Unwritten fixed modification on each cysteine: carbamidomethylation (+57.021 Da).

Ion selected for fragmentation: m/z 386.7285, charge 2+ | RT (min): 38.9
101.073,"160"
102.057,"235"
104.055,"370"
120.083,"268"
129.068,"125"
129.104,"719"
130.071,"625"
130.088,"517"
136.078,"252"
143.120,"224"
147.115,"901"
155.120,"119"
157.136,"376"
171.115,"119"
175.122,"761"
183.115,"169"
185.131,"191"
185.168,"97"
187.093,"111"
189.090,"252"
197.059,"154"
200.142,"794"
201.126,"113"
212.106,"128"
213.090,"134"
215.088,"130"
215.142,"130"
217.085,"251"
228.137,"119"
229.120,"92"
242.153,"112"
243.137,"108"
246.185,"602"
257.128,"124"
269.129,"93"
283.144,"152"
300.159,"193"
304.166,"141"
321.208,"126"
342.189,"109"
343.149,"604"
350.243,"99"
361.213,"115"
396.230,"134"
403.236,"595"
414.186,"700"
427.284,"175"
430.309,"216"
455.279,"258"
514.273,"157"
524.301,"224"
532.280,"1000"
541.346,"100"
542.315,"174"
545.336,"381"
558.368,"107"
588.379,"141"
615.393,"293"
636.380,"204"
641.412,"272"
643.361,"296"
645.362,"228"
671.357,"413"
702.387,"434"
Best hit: [Delta:H(2)C(2)]-MGQALVK
Estimated probability: 90%
Theoretical neutral mass: 771.4313 Da | Source protein: Elongation factor G (fusA, A0A1D2JVD7) | Observed mass: 771.442 Da | Order not fixed by the main ion series: none
Interpreted peaks: 101.073 Q immonium, 104.055 M immonium, 129.104 y1-H2O, 130.071 a1, 130.088 y1-NH3, 147.115 y1, 187.093 a2, 215.088 b2, 246.185 y2, 257.128 GQA internal, 343.149 b3, 414.186 b4, 430.309 y4, 541.346 y5-NH3, 558.368 y5, 615.393 y6

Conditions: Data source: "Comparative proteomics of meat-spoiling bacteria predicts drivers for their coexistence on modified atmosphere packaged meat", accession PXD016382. The sample: material: bacterial cells; medium: meat simulation medium; time: exponential growth phase. The digest was prepared with trypsin. The fragmentation method was HCD, and the measurements were made on Q Exactive HF-X.